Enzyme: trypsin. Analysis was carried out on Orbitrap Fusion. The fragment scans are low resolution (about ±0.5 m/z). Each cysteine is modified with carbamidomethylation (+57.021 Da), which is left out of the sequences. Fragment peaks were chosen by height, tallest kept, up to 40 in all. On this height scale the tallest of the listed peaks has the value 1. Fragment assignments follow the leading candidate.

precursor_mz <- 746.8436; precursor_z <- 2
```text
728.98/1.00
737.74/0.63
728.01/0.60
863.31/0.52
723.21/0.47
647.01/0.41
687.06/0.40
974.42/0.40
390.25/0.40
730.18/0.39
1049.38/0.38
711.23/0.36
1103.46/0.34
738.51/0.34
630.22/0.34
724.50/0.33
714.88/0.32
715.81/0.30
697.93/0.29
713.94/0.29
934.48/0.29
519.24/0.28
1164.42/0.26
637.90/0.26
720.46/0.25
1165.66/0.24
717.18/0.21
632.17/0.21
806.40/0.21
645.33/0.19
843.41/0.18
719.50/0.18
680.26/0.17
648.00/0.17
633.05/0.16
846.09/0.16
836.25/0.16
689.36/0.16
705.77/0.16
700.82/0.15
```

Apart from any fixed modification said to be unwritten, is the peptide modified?
Negative.

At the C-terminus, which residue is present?
The residue is lysine (K).

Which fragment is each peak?
390.25 y3, 519.24 y4, 630.22 b6, 632.17 y5, 637.90 y12-H2O 2+, 647.01 y12 2+, 719.50 y6, 737.74 p-H2O 2+, 806.40 y7, 843.41 b9-H2O, 863.31 y8, 934.48 y9, 974.42 b10, 1049.38 y10, 1103.46 b11, 1164.42 y11

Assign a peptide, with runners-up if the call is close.
SLQDDAGSSLENEK [0.99]